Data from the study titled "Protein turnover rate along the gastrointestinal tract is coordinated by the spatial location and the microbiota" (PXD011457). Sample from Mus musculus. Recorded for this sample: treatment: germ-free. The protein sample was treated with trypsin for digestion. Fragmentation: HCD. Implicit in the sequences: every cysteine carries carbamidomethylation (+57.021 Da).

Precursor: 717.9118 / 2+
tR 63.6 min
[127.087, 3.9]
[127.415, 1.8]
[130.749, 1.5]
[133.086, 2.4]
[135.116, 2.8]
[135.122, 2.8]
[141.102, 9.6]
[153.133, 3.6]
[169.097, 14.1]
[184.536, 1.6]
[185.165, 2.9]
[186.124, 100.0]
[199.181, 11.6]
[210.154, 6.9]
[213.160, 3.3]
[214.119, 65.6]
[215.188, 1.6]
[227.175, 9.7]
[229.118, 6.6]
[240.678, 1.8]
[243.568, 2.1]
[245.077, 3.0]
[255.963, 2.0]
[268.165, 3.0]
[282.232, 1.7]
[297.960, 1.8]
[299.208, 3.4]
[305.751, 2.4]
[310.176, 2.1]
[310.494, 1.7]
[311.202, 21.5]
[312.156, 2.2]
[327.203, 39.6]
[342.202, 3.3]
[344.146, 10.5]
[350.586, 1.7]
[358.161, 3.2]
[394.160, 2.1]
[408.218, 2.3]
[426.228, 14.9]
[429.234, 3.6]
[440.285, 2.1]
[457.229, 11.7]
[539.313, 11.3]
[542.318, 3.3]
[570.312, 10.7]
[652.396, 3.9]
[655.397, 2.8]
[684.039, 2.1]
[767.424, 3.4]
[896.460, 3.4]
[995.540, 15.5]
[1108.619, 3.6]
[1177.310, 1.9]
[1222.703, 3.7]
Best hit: NVLIVEDIIDTGK(+6)
How sure: almost certain
Formula: C57[13C]6H109N15O22
Calculated monoisotopic mass: 1433.8073 Da
Mass error: +1.2 ppm
Bond coverage: 11 of 12
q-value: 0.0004
Source protein: Hypoxanthine-guanine phosphoribosyltransferase (Hprt1, P00493)
Observed mass: 1433.809 Da
Residues the ladder does not order: N1-V2
Marked peaks: 153.133 -> y1 +K(+6); 210.154 -> y2 +G; 311.202 -> y3 +T; 426.228 -> y4 +D; 539.313 -> y5 +I; 652.396 -> y6 +I; 767.424 -> y7 +D; 896.460 -> y8 +E; 995.540 -> y9 +V; 1108.619 -> y10 +I; 214.119 -> b2 +NV; 327.203 -> b3 +L; 440.285 -> b4 +I; 135.122 -> y1-H2O; 408.218 -> y4-H2O; 310.176 -> b3-NH3; 186.124 -> a2; 299.208 -> a3; 185.165 -> internal VL-CO; 199.181 -> internal LI-CO; 213.160 -> internal VL; 227.175 -> internal LI; 229.118 -> internal VE; 245.077 -> internal ED; 342.202 -> internal IVE; 344.146 -> internal VED; 358.161 -> internal EDI; 457.229 -> internal IVED